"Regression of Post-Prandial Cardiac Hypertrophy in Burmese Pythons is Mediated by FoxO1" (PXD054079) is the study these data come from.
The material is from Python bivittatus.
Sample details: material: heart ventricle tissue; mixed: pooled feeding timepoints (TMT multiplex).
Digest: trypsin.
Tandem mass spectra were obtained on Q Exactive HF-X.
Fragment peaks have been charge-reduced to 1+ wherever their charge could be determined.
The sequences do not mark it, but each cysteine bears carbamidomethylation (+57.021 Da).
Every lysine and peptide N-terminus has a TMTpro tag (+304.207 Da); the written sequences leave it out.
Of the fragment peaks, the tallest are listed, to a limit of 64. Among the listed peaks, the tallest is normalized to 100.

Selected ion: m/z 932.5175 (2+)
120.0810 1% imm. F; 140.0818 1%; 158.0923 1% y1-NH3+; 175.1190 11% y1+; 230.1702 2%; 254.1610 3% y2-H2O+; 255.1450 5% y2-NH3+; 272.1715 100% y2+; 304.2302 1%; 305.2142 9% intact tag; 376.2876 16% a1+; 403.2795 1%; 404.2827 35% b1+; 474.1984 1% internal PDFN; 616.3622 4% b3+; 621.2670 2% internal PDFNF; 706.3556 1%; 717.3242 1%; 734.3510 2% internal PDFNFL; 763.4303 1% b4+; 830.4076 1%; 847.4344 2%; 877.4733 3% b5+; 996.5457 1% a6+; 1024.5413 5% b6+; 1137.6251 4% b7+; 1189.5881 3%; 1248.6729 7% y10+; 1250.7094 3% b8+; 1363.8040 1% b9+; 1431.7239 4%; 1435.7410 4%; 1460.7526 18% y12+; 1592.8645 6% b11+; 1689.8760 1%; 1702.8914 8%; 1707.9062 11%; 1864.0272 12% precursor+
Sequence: VPDFNFLLLNDPR
Confidence: 99%
Monoisotopic mass: 1863.0215 Da; Matched intensity: 86%; Bonds covered: 10 of 12; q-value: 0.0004; Taxon: Python bivittatus; Neutral mass: 1863.020 Da; Order not fixed by the main ion series: P2-D3, N10-D11